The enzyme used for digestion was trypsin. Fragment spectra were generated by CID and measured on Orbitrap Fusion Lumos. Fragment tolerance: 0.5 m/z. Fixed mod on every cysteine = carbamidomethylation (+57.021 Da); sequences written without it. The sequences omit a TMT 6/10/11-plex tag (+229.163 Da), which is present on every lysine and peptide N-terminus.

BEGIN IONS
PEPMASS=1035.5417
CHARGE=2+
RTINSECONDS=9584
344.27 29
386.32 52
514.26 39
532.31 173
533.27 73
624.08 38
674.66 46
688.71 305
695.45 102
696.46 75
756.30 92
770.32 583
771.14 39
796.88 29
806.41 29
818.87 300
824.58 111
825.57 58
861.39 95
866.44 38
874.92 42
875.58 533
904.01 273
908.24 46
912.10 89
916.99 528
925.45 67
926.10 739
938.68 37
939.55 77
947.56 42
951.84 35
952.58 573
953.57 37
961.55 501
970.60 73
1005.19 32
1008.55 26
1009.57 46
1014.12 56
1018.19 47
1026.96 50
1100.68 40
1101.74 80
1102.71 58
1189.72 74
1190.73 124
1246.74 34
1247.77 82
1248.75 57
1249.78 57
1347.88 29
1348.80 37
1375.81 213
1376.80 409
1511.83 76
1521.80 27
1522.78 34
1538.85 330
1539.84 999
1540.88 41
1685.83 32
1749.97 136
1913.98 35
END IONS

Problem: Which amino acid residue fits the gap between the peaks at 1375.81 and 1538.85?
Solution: Gap of 163.04 observed, consistent with residue mass 163.06 for tyrosine (Y).

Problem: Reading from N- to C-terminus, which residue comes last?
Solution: M (methionine).

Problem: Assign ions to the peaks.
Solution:
m/z 532.31: y5
m/z 386.32: b1 +R
m/z 824.58: b5
m/z 1189.72: b8 +TTY
m/z 1246.74: b9 +G
m/z 1375.81: b10 +E
m/z 688.71: b10^2
m/z 1538.85: b11 +Y
m/z 770.32: b11^2
m/z 818.87: b12^2 +P
m/z 514.26: y5-H2O
m/z 806.41: y7-H2O
m/z 1008.55: b7-H2O
m/z 1009.57: b7-NH3
m/z 1521.80: b11-NH3
m/z 1347.88: a10
m/z 695.45: y6 or b4
m/z 533.27: y5+i
m/z 825.57: b5+i

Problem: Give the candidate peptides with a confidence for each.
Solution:
- RPVLETTYGEYPLTAM (prob. 0.98)

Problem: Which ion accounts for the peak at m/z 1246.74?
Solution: Peak m/z 1246.74 -> b9: the first 9 residues (RPVLETTYG), charge 1+.

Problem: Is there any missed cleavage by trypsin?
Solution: It has none.